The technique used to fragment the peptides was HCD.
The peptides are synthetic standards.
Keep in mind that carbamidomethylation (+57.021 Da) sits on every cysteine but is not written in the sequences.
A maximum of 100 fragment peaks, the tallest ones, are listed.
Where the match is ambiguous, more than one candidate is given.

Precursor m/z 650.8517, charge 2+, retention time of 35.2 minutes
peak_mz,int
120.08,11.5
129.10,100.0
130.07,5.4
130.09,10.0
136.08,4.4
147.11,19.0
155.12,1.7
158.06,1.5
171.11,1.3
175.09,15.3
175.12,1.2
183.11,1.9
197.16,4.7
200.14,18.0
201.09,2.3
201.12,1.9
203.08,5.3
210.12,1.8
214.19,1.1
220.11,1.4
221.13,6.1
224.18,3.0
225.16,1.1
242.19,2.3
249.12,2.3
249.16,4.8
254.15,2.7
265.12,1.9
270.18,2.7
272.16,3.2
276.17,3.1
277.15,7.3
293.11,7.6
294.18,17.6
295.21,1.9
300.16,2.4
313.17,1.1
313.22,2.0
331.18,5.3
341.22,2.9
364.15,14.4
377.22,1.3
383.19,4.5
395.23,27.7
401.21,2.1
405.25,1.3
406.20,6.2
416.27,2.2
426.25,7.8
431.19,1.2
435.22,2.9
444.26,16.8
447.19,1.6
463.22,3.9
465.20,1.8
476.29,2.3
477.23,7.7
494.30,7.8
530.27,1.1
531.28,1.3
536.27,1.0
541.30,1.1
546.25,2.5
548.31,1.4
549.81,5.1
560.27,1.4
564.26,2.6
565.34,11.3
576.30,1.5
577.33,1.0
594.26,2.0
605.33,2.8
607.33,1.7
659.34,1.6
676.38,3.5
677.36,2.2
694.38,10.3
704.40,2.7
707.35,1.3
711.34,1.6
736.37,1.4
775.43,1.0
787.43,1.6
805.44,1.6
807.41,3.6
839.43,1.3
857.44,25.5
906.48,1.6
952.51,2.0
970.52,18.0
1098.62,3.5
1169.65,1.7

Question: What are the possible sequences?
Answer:
- MAKLYEAVTFK	near certain, 99%

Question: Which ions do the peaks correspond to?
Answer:
120.08	immonium F
129.10	y1-H2O
130.09	y1-NH3
136.08	immonium Y
147.11	y1
171.11	int AV
175.09	a2
183.11	int VT-H2O
200.14	int AK
201.09	int EA
201.12	int VT
203.08	b2
214.19	int KL-CO
221.13	int TF-CO
242.19	int KL
249.12	int TF
254.15	int AVT-H2O
265.12	int YE-CO
272.16	int AVT
276.17	y2-H2O
277.15	y2-NH3
293.11	int YE
294.18	y2
300.16	int EAV
313.17	b3-H2O
313.22	int AKL
331.18	b3
364.15	int YEA
377.22	y3-H2O
395.23	y3
405.25	int KLY
406.20	int LYE
416.27	a4
426.25	b4-H2O
444.26	b4
463.22	int YEAV
476.29	y4-H2O
477.23	int LYEA
494.30	y4
541.30	y9-NH3++
548.31	y5-NH3
549.81	y9++
565.34	y5
607.33	b5
677.36	y6-NH3
694.38	y6
736.37	b6
807.41	b7
839.43	y7-H2O
857.44	y7
906.48	b8
952.51	y8-H2O
970.52	y8
1098.62	y9
1169.65	y10

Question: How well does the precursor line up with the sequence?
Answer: The expected m/z is 650.8521, making the error -0.7 ppm.